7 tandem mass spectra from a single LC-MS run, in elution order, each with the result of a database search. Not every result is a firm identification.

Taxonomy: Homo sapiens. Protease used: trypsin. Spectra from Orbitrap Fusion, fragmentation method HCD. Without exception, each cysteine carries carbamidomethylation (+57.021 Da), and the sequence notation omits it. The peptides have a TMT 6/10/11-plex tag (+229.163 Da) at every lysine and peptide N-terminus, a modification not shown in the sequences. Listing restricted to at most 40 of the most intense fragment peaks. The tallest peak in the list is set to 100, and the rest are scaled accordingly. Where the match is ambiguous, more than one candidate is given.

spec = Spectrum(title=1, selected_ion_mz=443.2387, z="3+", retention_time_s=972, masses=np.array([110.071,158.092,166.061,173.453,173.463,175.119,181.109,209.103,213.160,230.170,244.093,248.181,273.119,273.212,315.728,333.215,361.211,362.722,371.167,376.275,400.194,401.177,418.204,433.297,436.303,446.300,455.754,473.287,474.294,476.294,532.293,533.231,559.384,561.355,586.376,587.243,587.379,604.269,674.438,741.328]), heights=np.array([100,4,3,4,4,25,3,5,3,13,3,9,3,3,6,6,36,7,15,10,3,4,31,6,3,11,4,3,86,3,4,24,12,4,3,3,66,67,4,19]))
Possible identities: {"MLIHADQDR": "near certain, 99%"}
Modifications: only the fixed ones | Formula: C53[13C]4H95N16[15N]O17S | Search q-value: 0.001 | From protein: Coatomer subunit beta (COPB1, P53618) | Residues whose order the peaks leave open: Q7-D8
Identified fragments: 110.071 = H immonium, 158.092 = y(1)-NH3, 175.119 = y(1), 181.109 = int(HA-CO), 209.103 = int(HA), 230.170 = cleaved tag, 244.093 = int(DQ), 273.119 = y(2)-NH3, 333.215 = a(1), 361.211 = b(1), 362.722 = b(4)++, 371.167 = y(6)++, 400.194 = y(3)-H2O, 401.177 = y(3)-NH3, 418.204 = y(3), 446.300 = a(2), 455.754 = b(6)++, 474.294 = b(2), 533.231 = y(4), 559.384 = a(3), 587.243 = y(5)-NH3, 587.379 = b(3), 604.269 = y(5), 741.328 = y(6)

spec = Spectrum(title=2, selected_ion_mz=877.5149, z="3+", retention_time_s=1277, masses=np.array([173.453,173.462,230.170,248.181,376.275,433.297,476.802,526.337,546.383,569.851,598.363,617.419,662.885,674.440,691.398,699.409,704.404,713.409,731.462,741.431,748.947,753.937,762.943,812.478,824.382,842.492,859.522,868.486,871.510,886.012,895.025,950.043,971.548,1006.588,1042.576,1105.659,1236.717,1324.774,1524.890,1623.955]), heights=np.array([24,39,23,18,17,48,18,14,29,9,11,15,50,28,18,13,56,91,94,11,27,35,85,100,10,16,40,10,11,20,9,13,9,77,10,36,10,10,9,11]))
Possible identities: {"VKHEVSGETVVFQGGALGK with an M+1 precursor": "near certain, 99%"}
Modifications: only the fixed ones | Formula: C110[13C]12H200N27[15N]3O33 | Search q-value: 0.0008 | From protein: Proteasome adapter and scaffold protein ECM29 (ECPAS, Q5VYK3) | Residues whose order the peaks leave open: V1-E4
Identified fragments: 230.170 = cleaved tag, 376.275 = y(1), 433.297 = y(2), 476.802 = b(4)++, 526.337 = b(5)++, 546.383 = y(3), 569.851 = b(6)++, 598.363 = b(7)++, 617.419 = y(4), 662.885 = b(8)++, 674.440 = y(5), 704.404 = b(9)-H2O++, 713.409 = b(9)++, 731.462 = y(6), 753.937 = b(10)-H2O++, 762.943 = b(10)++, 812.478 = b(11)++, 842.492 = y(7)-NH3, 859.522 = y(7), 871.510 = precursor-NH3+++, 886.012 = b(12)++, 950.043 = b(13)++, 1006.588 = y(8), 1042.576 = b(16)++, 1105.659 = y(9), 1324.774 = b(8), 1524.890 = b(10), 1623.955 = b(11)

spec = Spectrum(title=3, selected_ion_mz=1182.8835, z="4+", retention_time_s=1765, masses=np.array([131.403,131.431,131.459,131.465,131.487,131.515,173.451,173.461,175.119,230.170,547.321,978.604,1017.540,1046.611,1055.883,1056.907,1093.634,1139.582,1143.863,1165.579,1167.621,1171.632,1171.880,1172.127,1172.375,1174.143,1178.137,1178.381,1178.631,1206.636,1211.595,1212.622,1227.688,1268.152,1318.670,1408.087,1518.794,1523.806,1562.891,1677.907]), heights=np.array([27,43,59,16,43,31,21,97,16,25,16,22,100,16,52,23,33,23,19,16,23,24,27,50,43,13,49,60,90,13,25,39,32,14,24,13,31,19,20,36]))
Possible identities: {"LYKDDQLLDDGKTLGECGFTSQTARPQAPATVGLAFR with an M+1 precursor": "very likely, 90%"}
Modifications: only the fixed ones | Formula: C200[13C]12H339N52[15N]3O64S | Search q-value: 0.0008 | From protein: Elongin-B (ELOB, Q15370) | Residues whose order the peaks leave open: L1-D4, Q6-D9, G11-K12, G15-R25, P26-G33, L34-F36
Identified fragments: 175.119 = y(1), 230.170 = cleaved tag, 547.321 = b(5)++, 978.604 = b(4), 1017.540 = y(27)+++, 1046.611 = b(12)++, 1055.883 = y(28)+++, 1093.634 = b(5), 1167.621 = b(25)+++, 1178.137 = precursor-H2O++++, 1178.381 = precursor-NH3++++, 1178.631 = precursor-NH3++++ isotope, 1211.595 = y(23)++, 1227.688 = y(12), 1268.152 = y(24)++, 1318.670 = y(25)++, 1408.087 = b(33)+++, 1562.891 = b(9), 1677.907 = b(10)

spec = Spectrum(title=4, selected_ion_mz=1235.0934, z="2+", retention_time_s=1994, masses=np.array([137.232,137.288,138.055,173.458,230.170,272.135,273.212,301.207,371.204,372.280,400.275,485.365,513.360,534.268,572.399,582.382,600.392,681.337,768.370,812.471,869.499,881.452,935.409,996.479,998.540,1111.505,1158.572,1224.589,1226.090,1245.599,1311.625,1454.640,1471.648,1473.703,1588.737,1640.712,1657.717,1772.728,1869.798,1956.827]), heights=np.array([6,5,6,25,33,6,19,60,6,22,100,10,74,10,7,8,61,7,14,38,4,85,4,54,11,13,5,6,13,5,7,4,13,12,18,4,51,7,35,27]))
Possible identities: {"AVISPDGECSIDDLSFYVN(-17.03)R": "likely, 70%", "something unlisted": "long shot, 30%"}
Identified fragments: 230.170 = cleaved tag, 272.135 = y(2), 273.212 = a(1), 301.207 = b(1), 371.204 = y(3), 372.280 = a(2), 400.275 = b(2), 485.365 = a(3), 513.360 = b(3), 534.268 = y(4), 572.399 = a(4), 582.382 = b(4)-H2O, 600.392 = b(4), 681.337 = y(5), 768.370 = y(6), 812.471 = b(6), 869.499 = b(7), 881.452 = y(7), 935.409 = y(16)++, 996.479 = y(8), 998.540 = b(8), 1111.505 = y(9), 1158.572 = b(9), 1224.589 = y(10), 1226.090 = precursor-H2O++, 1245.599 = b(10), 1311.625 = y(11), 1471.648 = y(12), 1473.703 = b(12), 1588.737 = b(13), 1657.717 = y(14), 1869.798 = y(16), 1956.827 = y(17)

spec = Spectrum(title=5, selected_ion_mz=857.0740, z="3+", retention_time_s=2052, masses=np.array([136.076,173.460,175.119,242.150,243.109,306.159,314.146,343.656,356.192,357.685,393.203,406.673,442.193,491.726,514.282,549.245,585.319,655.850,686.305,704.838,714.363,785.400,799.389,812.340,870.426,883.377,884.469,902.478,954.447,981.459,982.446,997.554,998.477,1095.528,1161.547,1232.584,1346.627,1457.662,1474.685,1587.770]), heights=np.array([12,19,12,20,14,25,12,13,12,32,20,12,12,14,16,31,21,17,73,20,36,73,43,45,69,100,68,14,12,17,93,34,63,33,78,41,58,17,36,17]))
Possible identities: {"GTGS(+79.97)AEAVLQNAYQAIHNEMR": "likely, 75%", "GT(+79.97)GSAEAVLQNAYQAIHNEMR": "long shot, 15%"}
From protein: A-kinase anchor protein 3 (AKAP3, O75969)
Identified fragments under the best match: 136.076 = Y immonium, 175.119 = y(1), 242.150 = int(LQ), 243.109 = int(QN), 306.159 = y(2), 314.146 = int(QNA), 343.656 = y(5)++, 356.192 = int(LQN), 514.282 = b(4)-H3PO4, 549.245 = y(4), 585.319 = b(5)-H3PO4, 686.305 = y(5), 714.363 = b(6)-H3PO4, 785.400 = b(7)-H3PO4, 799.389 = y(6), 812.340 = b(6), 870.426 = y(7), 883.377 = b(7), 884.469 = b(8)-H3PO4, 954.447 = a(8), 981.459 = y(8)-NH3, 982.446 = b(8), 997.554 = b(9)-H3PO4, 998.477 = y(8), 1095.528 = b(9), 1161.547 = y(9), 1232.584 = y(10), 1346.627 = y(11), 1457.662 = y(12)-NH3, 1474.685 = y(12), 1587.770 = y(13)

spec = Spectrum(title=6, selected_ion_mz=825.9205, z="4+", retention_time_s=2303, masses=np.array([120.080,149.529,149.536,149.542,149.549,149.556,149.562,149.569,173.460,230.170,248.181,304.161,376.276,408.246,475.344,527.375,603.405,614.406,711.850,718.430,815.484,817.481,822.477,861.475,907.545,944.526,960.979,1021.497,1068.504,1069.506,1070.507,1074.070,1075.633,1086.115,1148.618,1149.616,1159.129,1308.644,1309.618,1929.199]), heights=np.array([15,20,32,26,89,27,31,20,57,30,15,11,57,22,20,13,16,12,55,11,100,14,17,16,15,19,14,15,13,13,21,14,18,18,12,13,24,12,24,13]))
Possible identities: {"ILASSCCSSNILGSVNVCGFEPDQVK with an M+1 precursor": "near certain, 98%"}
Modifications: only the fixed ones | Formula: C134[13C]8H233N35[15N]2O46S3 | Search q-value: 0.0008 | From protein: Outer dense fiber protein 1 (ODF1, Q14990) | Residues whose order the peaks leave open: I1-A3, S5-C6, S8-N10, I11-V17, G19-F20
Identified fragments: 120.080 = F immonium, 230.170 = cleaved tag, 376.276 = y(1), 408.246 = y(5)++, 475.344 = y(2), 527.375 = b(3), 603.405 = y(3), 614.406 = b(4), 718.430 = y(4), 815.484 = y(5), 861.475 = b(6), 944.526 = y(6), 1021.497 = b(7), 1148.618 = y(8), 1149.616 = y(8) isotope, 1308.644 = y(9), 1309.618 = b(10)

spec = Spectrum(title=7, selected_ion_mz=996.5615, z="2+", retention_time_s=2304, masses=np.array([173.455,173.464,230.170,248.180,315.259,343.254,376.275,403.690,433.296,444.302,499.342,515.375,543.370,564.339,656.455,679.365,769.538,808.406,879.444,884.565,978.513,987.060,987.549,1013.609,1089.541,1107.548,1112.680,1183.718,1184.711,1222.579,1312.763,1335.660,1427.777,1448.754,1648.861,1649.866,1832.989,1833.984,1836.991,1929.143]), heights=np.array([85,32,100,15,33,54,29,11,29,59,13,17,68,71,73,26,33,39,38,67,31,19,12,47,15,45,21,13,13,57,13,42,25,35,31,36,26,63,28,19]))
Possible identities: {"ITVLLDEVAEDMGK with an M+1 precursor": "near certain, 99%"}
Modifications: only the fixed ones | Formula: C82[13C]8H153N17[15N]2O28S | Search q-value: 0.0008 | From protein: Mucosa-associated lymphoid tissue lymphoma translocation protein 1 (MALT1, Q9UDY8) | Residues whose order the peaks leave open: none
Identified fragments: 230.170 = cleaved tag, 315.259 = a(1), 343.254 = b(1), 376.275 = y(1), 433.296 = y(2), 444.302 = b(2), 515.375 = a(3), 543.370 = b(3), 564.339 = y(3), 656.455 = b(4), 679.365 = y(4), 769.538 = b(5), 808.406 = y(5), 879.444 = y(6), 884.565 = b(6), 978.513 = y(7), 987.060 = precursor-H2O++, 987.549 = precursor-NH3++, 1013.609 = b(7), 1089.541 = y(8)-H2O, 1107.548 = y(8), 1112.680 = b(8), 1183.718 = b(9), 1184.711 = b(9) isotope, 1222.579 = y(9), 1312.763 = b(10), 1335.660 = y(10), 1427.777 = b(11), 1448.754 = y(11), 1648.861 = y(13), 1649.866 = y(13) isotope